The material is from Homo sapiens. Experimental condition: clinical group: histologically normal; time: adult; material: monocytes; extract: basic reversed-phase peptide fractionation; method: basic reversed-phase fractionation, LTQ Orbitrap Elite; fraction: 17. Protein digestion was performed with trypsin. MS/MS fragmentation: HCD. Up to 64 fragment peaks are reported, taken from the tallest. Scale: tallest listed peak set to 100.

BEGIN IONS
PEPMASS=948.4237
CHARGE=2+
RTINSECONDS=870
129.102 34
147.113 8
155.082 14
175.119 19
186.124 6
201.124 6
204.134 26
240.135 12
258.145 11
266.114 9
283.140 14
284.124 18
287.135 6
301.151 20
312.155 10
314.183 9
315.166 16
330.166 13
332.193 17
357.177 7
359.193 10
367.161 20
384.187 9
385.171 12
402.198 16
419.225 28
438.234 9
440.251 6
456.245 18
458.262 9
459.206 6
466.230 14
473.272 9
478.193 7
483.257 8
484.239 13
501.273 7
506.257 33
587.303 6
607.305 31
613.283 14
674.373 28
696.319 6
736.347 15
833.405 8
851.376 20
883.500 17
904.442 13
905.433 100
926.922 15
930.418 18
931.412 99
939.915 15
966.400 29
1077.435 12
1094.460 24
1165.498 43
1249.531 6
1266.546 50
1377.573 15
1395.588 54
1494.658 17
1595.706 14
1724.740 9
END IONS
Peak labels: 147.113 is y1 +K | 204.134 is y2 +G | 332.193 is y3 +Q | 419.225 is y4 +S | 506.257 is y5 +S | 607.305 is y6 +T | 736.347 is y7 +E | 851.376 is y8 +D | 966.400 is y9 +D | 1094.460 is y10 +Q | 1165.498 is y11 +A | 1266.546 is y12 +T | 1395.588 is y13 +E | 1494.658 is y14 +V | 1595.706 is y15 +T | 1724.740 is y16 +E | 301.151 is b2 +(carb)-KE | 402.198 is b3 +T | 501.273 is b4 +V | 129.102 is y1-H2O | 186.124 is y2-H2O | 314.183 is y3-H2O | 315.166 is y3-NH3 | 1077.435 is y10-NH3 | 1377.573 is y13-H2O | 283.140 is b2-H2O | 284.124 is b2-NH3 | 384.187 is b3-H2O | 385.171 is b3-NH3 | 483.257 is b4-H2O | 484.239 is b4-NH3 | 613.283 is b5-NH3 | 473.272 is a4 | 939.915 is parent-NH3²⁺ | 201.124 is int. TV | 312.155 is int. ETV-H2O | 330.166 is int. ETV | 459.206 is int. ETVE
Plausible peptides:
- (carb)-KETVETAQDDETSSQGK (99%)
Modifications: carbamylation on the N-terminus | Formula: C74H122N22O36 | Precursor error: -3.4 ppm | Intensity explained: 59% | Backbone bonds with an ion: 16 of 16 | Protein's organism: Homo sapiens | Observed mass: 1894.833 Da